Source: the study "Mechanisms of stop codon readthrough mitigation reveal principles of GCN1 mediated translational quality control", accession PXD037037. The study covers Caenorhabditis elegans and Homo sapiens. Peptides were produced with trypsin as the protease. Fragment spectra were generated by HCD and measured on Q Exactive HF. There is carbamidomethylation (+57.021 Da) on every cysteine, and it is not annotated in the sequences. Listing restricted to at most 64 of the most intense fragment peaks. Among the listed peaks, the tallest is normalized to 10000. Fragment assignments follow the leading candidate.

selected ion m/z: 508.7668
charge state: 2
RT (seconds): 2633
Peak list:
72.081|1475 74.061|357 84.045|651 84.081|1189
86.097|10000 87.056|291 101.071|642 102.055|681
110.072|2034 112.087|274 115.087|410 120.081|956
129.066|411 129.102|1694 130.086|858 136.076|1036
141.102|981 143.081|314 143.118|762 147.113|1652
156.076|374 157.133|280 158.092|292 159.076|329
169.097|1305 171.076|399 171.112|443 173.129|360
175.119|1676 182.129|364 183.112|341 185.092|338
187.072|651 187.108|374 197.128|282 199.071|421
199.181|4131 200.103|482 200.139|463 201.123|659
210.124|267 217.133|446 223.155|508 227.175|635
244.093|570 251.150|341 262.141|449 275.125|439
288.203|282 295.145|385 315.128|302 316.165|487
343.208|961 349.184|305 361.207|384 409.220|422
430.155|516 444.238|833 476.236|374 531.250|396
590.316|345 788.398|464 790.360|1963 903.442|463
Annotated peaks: 86.097 is Imm-L/I | 199.181 is a2 | 790.360 is y7 | 129.102 is y1-H2O | 147.113 is y1 | 72.081 is Imm-V | 84.081 is Imm-K-NH3 | 130.086 is y1-NH3 | 143.118 is int. IG-CO | 102.055 is Imm-E | 84.045 is Imm-E-H2O | 187.072 is int. GE | 101.071 is Imm-Q | 227.175 is b2 | 244.093 is int. QD | 430.155 is int. GEQD | 903.442 is y8 | 262.141 is y2 | 171.112 is int. IG | 361.207 is y3 | 476.236 is y4 | 159.076 is int. GE-CO | 315.128 is int. GEQ
Top hit: LIGEQDVDK
ID confidence: 0.99
Modified residues: none
Calculated mass: 1015.5186 Da
Precursor error: +0.4 ppm
Cleavages seen: 6 of 8
Protein: PID domain-containing protein (dab-1, A0A486WXX8)
Taxon: Caenorhabditis elegans
Residues whose order the peaks leave open: G3-Q5